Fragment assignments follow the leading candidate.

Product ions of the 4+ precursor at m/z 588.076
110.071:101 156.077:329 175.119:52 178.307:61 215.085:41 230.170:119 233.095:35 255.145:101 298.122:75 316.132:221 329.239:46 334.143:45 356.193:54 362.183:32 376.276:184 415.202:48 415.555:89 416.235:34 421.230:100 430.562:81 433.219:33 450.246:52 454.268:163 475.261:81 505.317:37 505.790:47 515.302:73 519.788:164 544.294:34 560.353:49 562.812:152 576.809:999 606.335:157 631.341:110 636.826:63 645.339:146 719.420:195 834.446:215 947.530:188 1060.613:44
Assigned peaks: 175.119 y(1) +R | 450.246 y(4) +AGF | 606.335 y(6) +GV | 719.420 y(7) +I | 834.446 y(8) +D | 947.530 y(9) +I | 1060.613 y(10) +L | 562.812 y(18)^4 | 362.183 y(3)-17 | 433.219 y(4)-17 | 110.071 imm(H) | 230.170 tag ion
Proposed peptide: TK[+229.1629]VADYMNHLIDIGVAGFR (fairly high)
Modifications: a TMT 6/10/11-plex tag on K2 | Monoisotopic mass: 2348.2514 Da | Measured neutral mass: 2348.275 Da | Order not shown by the fragments: K2-H9, G14-V15, A16-F18

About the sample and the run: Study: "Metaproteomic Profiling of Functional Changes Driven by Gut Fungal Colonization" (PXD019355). Material from Mus musculus was analysed. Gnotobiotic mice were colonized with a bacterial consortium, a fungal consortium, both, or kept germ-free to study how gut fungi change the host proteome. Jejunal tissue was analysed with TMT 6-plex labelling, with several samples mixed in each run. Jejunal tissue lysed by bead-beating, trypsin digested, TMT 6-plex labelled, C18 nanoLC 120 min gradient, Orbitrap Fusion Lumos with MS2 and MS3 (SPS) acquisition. Conditions of this sample: material: jejunal tissue. Digestion of the proteins employed trypsin. The measurements used Orbitrap Fusion Lumos as the mass spectrometer and HCD for fragmentation.